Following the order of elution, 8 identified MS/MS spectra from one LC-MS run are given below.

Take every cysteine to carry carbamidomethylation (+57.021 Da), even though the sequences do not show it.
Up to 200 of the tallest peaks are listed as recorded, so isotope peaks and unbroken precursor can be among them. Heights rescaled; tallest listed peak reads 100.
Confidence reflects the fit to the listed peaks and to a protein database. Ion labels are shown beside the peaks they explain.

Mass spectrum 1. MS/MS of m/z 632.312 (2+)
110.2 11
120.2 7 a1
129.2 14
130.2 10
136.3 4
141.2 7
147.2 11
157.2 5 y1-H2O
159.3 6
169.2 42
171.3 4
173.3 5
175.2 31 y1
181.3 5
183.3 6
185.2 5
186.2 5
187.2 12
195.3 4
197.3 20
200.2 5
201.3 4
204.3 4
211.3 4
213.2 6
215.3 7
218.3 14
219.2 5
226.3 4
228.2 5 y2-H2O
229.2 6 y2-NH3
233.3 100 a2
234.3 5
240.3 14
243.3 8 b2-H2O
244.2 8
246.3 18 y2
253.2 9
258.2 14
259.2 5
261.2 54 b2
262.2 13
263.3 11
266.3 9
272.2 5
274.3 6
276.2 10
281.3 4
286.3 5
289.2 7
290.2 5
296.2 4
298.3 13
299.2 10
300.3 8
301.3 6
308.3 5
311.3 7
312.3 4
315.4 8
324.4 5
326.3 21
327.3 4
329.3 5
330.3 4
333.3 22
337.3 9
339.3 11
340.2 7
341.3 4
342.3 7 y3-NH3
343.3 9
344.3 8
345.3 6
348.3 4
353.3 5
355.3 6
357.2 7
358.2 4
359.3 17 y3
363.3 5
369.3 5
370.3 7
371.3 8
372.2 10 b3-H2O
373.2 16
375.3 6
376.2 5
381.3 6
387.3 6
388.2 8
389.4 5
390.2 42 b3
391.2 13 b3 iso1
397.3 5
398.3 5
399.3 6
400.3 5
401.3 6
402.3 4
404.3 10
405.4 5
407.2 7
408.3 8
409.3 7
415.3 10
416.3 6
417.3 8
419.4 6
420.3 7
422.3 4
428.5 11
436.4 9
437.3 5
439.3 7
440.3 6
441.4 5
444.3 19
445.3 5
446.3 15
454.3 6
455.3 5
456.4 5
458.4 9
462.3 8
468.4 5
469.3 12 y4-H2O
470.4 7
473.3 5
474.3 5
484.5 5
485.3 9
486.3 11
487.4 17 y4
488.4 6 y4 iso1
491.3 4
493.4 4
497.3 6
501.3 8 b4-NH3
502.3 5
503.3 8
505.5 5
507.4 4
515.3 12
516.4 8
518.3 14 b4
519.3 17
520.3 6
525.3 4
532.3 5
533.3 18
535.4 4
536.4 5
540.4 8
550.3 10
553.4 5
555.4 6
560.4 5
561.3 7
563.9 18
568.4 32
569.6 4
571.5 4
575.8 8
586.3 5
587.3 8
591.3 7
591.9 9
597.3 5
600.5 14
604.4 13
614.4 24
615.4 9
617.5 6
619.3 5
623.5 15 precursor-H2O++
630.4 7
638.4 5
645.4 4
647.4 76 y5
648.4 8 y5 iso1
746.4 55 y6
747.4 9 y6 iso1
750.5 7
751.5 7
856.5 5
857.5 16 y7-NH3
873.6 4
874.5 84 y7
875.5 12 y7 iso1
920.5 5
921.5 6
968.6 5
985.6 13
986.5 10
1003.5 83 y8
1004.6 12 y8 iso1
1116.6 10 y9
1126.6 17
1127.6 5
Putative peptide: M(+15.99)LEQVCQLAR, secure
Bond coverage: 9 of 9; Precursor neutral mass: 1262.609 Da

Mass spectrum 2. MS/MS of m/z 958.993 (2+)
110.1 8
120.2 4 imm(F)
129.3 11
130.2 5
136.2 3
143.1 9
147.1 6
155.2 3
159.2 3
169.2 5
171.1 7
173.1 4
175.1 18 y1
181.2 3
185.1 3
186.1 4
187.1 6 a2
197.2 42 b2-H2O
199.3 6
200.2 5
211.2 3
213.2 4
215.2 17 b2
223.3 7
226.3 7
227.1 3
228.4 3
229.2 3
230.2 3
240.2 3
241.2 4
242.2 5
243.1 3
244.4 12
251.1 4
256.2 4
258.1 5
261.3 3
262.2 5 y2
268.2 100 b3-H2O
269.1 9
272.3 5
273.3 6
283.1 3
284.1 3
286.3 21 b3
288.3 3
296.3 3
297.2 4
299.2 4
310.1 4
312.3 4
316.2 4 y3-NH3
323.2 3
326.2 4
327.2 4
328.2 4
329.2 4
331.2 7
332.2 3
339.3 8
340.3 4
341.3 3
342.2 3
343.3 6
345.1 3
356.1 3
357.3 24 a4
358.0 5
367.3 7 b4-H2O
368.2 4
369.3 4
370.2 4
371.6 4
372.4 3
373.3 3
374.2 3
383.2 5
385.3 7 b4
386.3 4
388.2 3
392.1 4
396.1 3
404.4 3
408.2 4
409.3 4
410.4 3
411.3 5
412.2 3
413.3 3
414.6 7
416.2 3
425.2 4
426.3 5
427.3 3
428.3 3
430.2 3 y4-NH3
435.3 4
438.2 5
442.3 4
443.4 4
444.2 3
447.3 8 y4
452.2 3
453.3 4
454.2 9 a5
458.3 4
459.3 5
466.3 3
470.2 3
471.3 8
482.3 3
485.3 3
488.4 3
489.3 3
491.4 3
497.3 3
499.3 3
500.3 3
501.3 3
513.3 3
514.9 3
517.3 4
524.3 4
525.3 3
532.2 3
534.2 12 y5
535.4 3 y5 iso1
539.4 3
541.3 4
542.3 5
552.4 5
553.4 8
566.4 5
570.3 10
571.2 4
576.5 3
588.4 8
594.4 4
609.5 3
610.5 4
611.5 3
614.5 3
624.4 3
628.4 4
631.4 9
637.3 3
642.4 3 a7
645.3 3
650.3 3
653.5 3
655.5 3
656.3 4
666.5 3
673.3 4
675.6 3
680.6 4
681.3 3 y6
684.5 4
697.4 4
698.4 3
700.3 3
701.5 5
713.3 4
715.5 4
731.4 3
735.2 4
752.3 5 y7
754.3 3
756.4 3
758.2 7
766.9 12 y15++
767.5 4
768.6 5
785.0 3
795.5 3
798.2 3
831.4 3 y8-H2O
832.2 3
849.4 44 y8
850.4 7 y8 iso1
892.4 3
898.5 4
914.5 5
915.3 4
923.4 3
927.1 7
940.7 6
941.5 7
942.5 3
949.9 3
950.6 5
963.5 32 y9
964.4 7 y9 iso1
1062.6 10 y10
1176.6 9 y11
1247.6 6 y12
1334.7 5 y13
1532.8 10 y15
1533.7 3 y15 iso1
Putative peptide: LTAVPTSANVNPAFSNASR, secure
Bond coverage: 15 of 18; Precursor neutral mass: 1915.971 Da

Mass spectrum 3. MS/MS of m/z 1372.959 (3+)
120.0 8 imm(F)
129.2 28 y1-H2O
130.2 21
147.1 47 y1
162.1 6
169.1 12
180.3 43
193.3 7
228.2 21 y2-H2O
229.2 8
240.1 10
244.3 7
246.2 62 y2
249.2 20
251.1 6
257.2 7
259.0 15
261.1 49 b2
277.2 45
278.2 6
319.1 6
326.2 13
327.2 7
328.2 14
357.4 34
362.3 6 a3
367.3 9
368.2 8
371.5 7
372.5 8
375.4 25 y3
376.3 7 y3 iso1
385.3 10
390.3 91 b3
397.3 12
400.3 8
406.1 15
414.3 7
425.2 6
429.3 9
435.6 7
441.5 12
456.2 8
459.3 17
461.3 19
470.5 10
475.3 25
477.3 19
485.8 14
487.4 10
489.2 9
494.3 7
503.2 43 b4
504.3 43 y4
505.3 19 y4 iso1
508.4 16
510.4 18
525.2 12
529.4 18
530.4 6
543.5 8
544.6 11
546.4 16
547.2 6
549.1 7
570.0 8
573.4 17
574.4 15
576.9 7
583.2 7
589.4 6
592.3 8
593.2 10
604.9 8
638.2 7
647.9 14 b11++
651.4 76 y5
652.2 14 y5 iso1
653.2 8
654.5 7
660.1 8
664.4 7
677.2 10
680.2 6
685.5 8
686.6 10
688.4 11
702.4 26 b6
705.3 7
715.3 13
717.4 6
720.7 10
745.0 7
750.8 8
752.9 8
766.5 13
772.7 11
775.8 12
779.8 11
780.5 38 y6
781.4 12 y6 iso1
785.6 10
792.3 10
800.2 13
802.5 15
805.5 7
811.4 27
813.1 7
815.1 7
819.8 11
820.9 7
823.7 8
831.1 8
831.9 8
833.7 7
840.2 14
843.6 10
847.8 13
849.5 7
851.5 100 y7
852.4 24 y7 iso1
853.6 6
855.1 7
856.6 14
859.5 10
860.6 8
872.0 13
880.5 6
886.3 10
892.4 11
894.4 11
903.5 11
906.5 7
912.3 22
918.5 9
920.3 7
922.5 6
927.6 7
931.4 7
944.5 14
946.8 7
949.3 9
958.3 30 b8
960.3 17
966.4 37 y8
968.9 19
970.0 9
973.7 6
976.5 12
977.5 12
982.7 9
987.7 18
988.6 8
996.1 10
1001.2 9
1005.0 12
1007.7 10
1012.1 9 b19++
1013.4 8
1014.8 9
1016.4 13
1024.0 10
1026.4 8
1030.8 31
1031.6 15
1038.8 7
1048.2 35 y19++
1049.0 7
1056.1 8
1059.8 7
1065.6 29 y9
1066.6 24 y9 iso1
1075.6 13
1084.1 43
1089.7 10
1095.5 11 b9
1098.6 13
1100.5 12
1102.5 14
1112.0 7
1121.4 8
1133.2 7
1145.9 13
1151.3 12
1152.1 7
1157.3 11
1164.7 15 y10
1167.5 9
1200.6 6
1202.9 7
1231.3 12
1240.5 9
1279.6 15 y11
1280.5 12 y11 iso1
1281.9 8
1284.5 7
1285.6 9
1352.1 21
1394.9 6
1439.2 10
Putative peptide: LM(+15.99)EIAQQQHAQQQAGSADASANNAKDDDVVDAEFEEVK, secure
Bond coverage: 19 of 37; Precursor neutral mass: 4115.855 Da

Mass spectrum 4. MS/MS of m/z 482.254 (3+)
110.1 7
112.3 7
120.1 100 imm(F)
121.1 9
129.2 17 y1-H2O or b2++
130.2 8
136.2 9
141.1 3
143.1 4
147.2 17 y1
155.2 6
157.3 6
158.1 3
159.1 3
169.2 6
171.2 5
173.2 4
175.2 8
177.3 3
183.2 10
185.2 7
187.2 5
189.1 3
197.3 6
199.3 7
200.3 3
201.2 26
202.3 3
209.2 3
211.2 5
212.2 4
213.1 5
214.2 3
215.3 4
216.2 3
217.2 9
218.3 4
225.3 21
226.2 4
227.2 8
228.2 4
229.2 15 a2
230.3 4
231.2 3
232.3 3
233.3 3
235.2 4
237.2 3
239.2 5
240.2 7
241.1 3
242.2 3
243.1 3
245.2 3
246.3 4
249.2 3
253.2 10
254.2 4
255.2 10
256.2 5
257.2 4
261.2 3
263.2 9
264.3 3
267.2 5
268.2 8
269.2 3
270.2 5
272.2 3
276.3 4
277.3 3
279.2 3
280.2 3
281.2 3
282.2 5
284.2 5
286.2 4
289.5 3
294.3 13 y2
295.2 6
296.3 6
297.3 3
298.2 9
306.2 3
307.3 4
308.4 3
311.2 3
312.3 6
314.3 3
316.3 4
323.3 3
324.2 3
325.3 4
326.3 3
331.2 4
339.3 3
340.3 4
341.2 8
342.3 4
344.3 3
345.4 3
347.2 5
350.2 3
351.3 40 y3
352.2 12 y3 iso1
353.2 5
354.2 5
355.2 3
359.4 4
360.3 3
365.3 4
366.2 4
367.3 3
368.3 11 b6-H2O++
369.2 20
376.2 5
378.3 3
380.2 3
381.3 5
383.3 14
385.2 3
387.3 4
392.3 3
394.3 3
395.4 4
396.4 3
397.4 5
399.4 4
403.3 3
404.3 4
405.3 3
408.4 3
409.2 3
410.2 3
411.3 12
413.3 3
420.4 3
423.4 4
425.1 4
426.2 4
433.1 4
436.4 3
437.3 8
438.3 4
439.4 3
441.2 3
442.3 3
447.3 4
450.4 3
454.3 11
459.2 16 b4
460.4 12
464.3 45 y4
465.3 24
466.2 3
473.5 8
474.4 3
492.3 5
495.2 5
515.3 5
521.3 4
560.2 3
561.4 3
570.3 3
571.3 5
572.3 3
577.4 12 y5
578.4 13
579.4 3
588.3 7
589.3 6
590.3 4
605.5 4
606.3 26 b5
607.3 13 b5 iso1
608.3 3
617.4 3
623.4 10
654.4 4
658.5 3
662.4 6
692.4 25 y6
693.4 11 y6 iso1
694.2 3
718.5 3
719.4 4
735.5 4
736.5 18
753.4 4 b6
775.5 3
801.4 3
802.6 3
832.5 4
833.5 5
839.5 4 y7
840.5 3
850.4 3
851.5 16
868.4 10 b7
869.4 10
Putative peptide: KQSDFFDIIGFK, secure
Bond coverage: 8 of 11; Precursor neutral mass: 1443.740 Da

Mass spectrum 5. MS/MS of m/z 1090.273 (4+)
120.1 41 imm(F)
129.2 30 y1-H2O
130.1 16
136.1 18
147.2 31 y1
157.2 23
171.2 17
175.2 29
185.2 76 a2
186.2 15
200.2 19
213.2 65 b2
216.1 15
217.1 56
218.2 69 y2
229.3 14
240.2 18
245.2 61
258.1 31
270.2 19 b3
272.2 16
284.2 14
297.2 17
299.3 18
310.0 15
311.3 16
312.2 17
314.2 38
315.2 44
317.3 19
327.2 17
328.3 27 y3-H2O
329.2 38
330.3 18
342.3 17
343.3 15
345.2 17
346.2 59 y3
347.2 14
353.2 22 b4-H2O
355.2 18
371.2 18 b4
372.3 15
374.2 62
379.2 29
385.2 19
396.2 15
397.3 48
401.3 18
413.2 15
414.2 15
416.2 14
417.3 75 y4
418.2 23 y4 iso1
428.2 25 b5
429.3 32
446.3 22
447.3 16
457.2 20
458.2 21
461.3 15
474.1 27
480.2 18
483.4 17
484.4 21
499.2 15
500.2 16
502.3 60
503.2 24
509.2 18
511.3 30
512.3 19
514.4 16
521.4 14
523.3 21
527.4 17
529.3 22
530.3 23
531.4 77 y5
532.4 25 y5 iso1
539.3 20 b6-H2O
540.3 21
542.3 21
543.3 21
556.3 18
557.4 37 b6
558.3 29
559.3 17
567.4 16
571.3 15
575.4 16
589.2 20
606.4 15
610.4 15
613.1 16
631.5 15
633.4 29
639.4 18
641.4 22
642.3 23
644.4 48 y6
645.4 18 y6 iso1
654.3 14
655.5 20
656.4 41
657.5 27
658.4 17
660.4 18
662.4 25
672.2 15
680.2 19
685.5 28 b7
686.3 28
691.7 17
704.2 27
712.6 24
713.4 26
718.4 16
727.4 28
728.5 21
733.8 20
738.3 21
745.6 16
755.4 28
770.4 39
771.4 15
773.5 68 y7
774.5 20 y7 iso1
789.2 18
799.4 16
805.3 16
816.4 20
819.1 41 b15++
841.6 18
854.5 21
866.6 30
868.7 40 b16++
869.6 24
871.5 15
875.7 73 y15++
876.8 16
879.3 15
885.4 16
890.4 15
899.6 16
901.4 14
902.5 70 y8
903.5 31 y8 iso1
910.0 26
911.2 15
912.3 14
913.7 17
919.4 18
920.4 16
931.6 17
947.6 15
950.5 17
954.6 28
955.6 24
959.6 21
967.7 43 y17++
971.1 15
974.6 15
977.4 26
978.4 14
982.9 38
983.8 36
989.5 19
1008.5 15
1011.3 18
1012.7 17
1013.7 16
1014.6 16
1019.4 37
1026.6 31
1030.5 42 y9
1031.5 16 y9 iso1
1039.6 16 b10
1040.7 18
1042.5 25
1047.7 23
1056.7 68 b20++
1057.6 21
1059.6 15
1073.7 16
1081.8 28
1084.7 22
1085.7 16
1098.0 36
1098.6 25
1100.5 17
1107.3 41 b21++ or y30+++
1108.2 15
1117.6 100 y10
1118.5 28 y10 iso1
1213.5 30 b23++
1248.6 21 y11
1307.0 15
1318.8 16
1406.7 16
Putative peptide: VLGTGEKPAWHFTPDVTAGFTPDPSPFEQMSQEELNAQAK, secure
Bond coverage: 23 of 39; Precursor neutral mass: 4357.063 Da

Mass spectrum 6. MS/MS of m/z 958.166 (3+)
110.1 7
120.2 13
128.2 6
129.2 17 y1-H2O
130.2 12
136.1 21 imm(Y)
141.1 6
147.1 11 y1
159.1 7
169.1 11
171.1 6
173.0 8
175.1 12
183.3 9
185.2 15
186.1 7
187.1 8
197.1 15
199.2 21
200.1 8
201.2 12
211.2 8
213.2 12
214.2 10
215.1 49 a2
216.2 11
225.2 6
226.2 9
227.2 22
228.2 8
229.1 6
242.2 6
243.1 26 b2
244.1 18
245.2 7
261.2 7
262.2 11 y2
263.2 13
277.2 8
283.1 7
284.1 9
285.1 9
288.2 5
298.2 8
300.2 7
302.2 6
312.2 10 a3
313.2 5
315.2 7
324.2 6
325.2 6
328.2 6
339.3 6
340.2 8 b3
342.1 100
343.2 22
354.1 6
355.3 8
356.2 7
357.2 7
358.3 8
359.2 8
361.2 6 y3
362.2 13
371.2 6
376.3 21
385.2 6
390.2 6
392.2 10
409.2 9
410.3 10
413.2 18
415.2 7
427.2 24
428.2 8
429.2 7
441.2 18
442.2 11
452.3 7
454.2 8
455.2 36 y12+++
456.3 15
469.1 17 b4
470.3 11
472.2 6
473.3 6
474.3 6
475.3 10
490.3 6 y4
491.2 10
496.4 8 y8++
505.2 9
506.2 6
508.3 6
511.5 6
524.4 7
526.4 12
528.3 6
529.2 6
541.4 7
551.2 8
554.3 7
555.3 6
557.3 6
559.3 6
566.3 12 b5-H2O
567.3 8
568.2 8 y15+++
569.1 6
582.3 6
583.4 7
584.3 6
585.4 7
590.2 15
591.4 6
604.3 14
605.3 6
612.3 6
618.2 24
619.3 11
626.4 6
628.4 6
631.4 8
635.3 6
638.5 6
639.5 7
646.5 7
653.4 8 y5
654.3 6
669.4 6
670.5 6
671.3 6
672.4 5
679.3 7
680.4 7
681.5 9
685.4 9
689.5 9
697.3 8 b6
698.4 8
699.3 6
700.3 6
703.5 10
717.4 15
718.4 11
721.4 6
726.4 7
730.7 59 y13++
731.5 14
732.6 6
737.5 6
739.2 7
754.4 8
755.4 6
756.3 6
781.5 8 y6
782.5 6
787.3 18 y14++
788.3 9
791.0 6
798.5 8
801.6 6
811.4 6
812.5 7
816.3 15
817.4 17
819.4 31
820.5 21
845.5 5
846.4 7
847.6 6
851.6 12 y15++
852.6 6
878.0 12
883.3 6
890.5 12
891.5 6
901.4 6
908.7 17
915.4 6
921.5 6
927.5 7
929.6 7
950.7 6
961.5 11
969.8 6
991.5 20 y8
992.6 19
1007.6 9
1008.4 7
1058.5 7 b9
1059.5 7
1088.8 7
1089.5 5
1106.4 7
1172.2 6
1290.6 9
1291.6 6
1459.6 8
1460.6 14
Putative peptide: ELPEDIYVVIEIPANADPIKYEVDK, secure
Bond coverage: 16 of 24; Precursor neutral mass: 2871.476 Da

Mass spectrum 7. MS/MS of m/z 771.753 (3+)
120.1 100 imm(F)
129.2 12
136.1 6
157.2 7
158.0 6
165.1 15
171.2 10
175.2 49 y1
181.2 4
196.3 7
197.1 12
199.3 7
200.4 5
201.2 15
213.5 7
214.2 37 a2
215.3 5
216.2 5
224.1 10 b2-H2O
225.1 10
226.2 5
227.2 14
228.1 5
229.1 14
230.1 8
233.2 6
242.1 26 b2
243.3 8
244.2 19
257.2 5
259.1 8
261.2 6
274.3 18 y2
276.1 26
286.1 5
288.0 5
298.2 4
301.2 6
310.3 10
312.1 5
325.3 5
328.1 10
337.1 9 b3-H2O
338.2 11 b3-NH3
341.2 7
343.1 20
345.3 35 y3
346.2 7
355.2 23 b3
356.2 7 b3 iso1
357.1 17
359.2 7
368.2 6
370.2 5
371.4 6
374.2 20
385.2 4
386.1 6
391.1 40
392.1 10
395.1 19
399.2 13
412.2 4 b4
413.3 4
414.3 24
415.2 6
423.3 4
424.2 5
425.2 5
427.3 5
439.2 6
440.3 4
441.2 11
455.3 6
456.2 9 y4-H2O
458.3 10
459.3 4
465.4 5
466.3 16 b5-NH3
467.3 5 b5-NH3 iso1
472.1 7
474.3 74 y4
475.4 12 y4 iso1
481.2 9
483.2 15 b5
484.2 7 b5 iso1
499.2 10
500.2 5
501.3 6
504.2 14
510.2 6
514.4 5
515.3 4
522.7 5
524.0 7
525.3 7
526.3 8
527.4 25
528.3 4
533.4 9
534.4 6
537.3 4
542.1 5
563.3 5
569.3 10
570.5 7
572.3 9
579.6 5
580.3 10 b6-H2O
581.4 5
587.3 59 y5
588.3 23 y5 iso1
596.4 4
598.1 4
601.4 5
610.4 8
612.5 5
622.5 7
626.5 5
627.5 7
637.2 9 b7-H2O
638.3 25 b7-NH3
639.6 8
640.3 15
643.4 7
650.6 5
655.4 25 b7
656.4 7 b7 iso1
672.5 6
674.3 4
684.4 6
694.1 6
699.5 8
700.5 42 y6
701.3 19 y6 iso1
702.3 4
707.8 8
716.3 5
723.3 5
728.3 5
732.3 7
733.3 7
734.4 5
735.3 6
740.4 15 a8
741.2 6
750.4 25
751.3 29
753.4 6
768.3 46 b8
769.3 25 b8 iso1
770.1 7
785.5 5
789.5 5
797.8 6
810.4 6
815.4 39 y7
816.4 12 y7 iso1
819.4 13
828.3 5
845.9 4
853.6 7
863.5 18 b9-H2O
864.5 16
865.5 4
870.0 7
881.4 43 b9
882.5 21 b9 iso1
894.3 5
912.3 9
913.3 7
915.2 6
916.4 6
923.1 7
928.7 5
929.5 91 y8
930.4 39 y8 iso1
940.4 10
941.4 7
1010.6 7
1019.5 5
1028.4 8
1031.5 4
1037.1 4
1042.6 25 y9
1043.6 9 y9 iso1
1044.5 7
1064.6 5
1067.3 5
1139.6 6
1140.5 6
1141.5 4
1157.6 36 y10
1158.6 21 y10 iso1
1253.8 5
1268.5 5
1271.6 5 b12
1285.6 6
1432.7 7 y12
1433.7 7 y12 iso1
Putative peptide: QIIGADGLIFQDLNDLIEAVR, secure
Bond coverage: 17 of 20; Precursor neutral mass: 2312.237 Da

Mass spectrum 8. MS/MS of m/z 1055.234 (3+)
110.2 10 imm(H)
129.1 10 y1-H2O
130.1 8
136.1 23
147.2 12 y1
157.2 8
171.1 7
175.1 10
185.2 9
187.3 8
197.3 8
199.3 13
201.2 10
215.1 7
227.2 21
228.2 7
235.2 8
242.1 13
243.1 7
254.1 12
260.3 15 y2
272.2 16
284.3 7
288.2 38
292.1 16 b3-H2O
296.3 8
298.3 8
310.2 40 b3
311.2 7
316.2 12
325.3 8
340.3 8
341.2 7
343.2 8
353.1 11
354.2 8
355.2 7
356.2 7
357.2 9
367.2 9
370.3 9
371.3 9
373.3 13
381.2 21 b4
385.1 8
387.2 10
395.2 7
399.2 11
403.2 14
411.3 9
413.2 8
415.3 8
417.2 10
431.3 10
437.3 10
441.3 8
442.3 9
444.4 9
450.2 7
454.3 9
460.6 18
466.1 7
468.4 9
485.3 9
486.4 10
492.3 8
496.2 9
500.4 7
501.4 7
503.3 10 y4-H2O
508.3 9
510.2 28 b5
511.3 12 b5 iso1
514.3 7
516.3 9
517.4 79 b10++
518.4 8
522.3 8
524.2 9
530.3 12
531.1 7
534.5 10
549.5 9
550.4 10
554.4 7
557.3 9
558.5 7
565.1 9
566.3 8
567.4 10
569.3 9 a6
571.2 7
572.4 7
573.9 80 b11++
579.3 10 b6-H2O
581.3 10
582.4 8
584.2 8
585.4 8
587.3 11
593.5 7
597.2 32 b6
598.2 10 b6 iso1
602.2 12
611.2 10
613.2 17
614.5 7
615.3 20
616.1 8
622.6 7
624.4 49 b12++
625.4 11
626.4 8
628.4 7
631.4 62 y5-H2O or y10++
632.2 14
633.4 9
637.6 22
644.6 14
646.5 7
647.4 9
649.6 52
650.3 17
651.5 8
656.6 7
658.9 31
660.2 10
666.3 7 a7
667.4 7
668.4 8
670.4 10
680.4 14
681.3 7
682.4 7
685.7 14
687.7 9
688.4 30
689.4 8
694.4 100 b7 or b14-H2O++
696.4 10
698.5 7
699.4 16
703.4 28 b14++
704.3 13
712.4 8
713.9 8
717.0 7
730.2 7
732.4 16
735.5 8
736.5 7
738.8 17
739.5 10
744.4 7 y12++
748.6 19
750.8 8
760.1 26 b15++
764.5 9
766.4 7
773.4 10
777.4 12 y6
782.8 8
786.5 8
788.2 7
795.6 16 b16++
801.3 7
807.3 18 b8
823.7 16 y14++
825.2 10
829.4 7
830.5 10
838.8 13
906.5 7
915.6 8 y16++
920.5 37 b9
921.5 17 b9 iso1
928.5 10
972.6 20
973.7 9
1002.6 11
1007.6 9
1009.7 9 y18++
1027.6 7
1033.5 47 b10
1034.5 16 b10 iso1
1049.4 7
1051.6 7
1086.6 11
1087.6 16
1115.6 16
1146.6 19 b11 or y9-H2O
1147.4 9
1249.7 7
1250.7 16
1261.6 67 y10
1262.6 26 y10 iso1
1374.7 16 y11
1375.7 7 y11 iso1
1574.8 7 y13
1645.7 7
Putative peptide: GDHAESPLLLITSAIASILPEEEKQNFIK, secure
Bond coverage: 19 of 28; Precursor neutral mass: 3162.680 Da

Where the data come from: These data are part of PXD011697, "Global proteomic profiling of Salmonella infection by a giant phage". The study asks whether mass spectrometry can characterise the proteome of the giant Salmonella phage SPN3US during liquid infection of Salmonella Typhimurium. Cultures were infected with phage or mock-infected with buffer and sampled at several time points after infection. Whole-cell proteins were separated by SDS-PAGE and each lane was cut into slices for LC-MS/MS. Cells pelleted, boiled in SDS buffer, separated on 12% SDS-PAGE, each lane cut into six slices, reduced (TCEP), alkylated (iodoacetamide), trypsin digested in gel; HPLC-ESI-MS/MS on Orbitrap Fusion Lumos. Sample conditions: organism: Salmonella enterica serovar Typhimurium; material: cells; medium: M9CA medium with glucose. enzyme=trypsin. Tandem mass spectra were obtained on Orbitrap Fusion Lumos. Expect fragment mass errors of up to 0.5 m/z.